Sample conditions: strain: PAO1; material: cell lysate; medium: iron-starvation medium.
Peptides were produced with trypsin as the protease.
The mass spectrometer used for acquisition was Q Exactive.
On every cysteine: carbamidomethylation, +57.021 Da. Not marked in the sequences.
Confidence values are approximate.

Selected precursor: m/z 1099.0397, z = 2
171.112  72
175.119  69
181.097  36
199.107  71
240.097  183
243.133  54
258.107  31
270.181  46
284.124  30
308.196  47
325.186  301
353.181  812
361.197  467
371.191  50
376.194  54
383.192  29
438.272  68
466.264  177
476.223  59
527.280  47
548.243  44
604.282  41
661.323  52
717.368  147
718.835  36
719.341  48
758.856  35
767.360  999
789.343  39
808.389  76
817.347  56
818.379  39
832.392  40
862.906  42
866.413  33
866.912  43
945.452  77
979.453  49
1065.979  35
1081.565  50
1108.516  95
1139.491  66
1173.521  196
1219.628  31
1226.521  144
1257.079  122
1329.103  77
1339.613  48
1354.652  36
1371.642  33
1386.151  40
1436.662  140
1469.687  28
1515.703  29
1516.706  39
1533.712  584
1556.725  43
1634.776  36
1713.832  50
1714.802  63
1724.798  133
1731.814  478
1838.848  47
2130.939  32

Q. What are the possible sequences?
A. [Gln->pyro-Glu]-QQILPTPPLSCFDLQDWR
Reliability: firm

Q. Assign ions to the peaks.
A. y12²⁺ 767.360; b3 353.181; y12 1533.712; y14 1731.814; y2 361.197; a3 325.186; b2 240.097; b4 466.264; y5 717.368; y9 1226.521; y11 1436.662; int. PT-CO 171.112; int. PT 199.107; y1 175.119; a4 438.272; y8 1139.491; y14-NH3 1714.802; y3 476.223; y7 979.453; y10 1339.613; y11²⁺ isotope 719.341; int. PPL 308.196; y14²⁺ isotope 866.912; y4 604.282; y6 832.392; y12-H2O isotope 1516.706; y11²⁺ 718.835; int. PT-H2O 181.097; y14²⁺ 866.413; y12-H2O 1515.703

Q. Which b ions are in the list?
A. b2, b3 and b4.

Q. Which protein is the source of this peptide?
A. Pyochelin synthetase PchE (pchE, G3XCV2), residues 168 to 185.

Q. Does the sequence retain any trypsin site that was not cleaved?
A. It has none.

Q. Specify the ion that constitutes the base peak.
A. The peak at m/z 767.360 belongs to y12²⁺, i.e. the last 12 residues (PPLSCFDLQDWR), charge 2+.